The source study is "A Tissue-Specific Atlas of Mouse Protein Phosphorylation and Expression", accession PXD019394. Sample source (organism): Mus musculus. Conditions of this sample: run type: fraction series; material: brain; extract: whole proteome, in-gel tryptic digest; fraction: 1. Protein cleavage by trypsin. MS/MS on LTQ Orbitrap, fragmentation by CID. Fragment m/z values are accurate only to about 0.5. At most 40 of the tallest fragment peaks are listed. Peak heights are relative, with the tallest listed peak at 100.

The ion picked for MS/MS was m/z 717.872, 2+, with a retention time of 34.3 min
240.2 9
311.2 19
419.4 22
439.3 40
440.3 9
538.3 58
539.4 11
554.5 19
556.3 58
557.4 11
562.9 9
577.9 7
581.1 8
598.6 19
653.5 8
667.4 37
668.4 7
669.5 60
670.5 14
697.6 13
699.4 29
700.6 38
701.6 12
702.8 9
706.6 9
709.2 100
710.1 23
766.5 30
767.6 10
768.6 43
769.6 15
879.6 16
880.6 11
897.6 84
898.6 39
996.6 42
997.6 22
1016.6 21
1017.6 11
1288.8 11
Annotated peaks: y4 (419.4) | y5 +H (556.3) | y6 +I (669.5) | y7 +V (768.6) | y8 +E (897.6) | y9 +V (996.6) | y10++ +Q (562.9) | y11++ +A (598.6) | b2 +[Gln->pyro-Glu]-QQ (240.2) | b3 +A (311.2) | b4 +Q (439.3) | b5 +V (538.3) | b6 +E (667.4) | b7 +V (766.5) | b8 +I (879.6) | b9 +H (1016.6) | b11++ +SG (581.1) | b12 +Q (1288.8) | y12-H2O++ (653.5) | prec-H2O++ (709.2) | b4 isotope (440.3) | y5 isotope (557.4) | b6 isotope (668.4) | y6 isotope (670.5) | b7 isotope (767.6) | y7 isotope (769.6) | y8 isotope (898.6) | y9 isotope (997.6) | b9 isotope (1017.6)
Ranked matches:
1. [Gln->pyro-Glu]-QQAQVEVIHSGQK (0.99)
Modifications: cyclisation to pyroglutamate on the N-terminus; Formula: C61H99N19O21; Share of listed intensity explained: 82%; Bond coverage: 10 of 12; From protein: Intermembrane lipid transfer protein VPS13C (Vps13c, Q8BX70); Measured neutral mass: 1433.729 Da; Order not shown by the fragments: Q1-Q2, S10-G11